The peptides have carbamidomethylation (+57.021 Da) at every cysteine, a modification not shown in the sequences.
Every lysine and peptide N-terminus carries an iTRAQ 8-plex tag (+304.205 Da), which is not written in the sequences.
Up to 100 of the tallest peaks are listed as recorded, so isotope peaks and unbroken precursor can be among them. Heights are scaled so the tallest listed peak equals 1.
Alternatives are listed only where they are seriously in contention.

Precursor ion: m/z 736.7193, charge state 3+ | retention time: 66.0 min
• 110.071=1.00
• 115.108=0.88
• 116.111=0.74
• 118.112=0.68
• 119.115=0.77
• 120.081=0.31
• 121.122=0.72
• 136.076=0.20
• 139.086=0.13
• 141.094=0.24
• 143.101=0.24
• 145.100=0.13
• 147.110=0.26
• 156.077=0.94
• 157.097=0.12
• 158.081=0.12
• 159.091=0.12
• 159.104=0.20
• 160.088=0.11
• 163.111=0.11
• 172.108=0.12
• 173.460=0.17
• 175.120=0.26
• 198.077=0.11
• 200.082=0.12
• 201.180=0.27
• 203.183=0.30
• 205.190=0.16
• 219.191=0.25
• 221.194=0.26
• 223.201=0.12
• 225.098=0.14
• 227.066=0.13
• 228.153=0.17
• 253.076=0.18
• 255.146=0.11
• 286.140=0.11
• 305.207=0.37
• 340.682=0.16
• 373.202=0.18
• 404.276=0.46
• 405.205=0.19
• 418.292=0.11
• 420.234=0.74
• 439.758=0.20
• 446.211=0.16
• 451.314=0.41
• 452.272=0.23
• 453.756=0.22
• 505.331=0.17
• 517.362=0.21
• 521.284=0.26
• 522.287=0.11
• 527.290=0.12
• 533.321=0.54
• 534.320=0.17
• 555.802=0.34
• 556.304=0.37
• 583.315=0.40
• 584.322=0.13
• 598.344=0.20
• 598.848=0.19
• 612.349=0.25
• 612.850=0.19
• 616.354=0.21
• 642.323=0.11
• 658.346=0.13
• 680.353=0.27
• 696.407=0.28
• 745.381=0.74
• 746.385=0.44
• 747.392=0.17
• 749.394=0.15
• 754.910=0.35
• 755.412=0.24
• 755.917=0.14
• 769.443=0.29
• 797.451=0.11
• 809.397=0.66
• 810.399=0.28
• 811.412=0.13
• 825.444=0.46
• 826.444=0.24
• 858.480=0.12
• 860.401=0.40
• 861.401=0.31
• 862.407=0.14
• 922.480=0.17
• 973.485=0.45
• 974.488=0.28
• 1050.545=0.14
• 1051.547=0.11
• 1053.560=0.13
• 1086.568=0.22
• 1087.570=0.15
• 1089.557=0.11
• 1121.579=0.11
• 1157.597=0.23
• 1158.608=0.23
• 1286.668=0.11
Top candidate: DLM[Oxidation]ELQALIDSHFEAR (confidence 90%)
Modifications: oxidation on M3
Formula: C89[13C]7H154N25[15N]O31S
Calculated mass: 2207.1199 Da
Mass error: +7.3 ppm
Intensity explained: 35%
Protein match: Troponin T, fast skeletal muscle (TNNT3, Q75NG9)
Peak labels:
175.12 y1 +R
1158.61 y10
1286.67 y11 +Q
420.23 b1 +D
533.32 b2 +L
680.35 b3 +M[Oxidation]
809.40 b4 +E
922.48 b5 +L
1050.55 b6 +Q
1121.58 b7 +A
858.48 b5-CH4SO
973.49 b14-NH3++
505.33 a2
110.07 imm H
115.11 reporter
116.11 reporter
118.11 reporter
119.12 reporter
121.12 reporter
534.32 b2 13C
810.40 b4 13C
1051.55 b6 13C

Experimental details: Source species: Sus scrofa domesticus. Conditions of this sample: run type: fraction series; strain: Duroc x Landrace x Large White crossbred; material: longissimus dorsi skeletal muscle; multiplexed diets: control (1.31% lysine), lysine deficiency (0.83% lysine), lysine rescue, pooled reference; fraction: 8. Proteins were subjected to digestion with trypsin. Spectra from Orbitrap Fusion, fragmentation method HCD.